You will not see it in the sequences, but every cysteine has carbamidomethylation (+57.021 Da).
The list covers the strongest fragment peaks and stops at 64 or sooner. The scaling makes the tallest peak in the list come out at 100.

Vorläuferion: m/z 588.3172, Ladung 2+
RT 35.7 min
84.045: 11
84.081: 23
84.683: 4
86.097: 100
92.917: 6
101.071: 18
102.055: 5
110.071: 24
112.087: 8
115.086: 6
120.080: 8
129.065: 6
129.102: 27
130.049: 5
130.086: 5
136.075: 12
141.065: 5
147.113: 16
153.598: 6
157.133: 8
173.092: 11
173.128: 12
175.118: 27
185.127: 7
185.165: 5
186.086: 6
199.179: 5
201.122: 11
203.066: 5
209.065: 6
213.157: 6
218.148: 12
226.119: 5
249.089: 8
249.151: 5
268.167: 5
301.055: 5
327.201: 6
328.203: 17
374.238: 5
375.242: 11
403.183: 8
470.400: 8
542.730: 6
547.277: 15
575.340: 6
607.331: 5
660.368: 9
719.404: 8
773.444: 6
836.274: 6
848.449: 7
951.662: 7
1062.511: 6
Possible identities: {"LSDSLLSNGAAK": "99%"}
PTMs: none
Formula: C49H86N14O19
Calculated mass: 1174.6194 Da
Mass error: +0.4 ppm
Matched intensity: 42%
Cleavages seen: 6 of 11
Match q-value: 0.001
Protein match: Squalene--hopene cyclase (shc, A0A0K2G895)
Position in protein: 11-22
Marked peaks: 147.11 = y1, 218.15 = y2, 547.28 = y6, 660.37 = y7, 773.44 = y8, 201.12 = b2, 403.18 = b4, 129.10 = y1-H2O, 130.09 = y1-NH3, 173.13 = a2, 84.08 = immonium K-NH3, 86.10 = immonium L/I

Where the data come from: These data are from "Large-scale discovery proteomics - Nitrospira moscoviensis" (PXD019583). The sample under study is from Nitrospira moscoviensis. Recorded for this sample: run type: fraction series; strain: M-1; genome: NZ_CP011801.1; material: cells; medium: NOB mineral salts medium with nitrite; setting: membrane bioreactor, steady state; extract: soluble protein fraction, high pH reversed-phase fractionated; fraction: high pH fraction 4. The protein sample was treated with trypsin for digestion. The instrument was Q Exactive.